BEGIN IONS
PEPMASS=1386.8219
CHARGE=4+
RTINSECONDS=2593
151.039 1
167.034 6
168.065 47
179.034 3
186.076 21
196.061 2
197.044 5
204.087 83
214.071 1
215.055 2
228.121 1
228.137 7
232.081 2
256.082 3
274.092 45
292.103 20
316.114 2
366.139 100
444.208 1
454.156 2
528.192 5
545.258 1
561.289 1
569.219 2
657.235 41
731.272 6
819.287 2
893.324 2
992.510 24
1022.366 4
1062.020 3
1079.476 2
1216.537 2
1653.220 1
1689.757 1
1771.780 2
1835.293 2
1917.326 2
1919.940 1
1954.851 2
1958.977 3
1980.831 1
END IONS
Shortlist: no reliable match
Observed mass: 5543.258 Da

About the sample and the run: Sample conditions: material: serum. The protease here was trypsin. These are HCD spectra.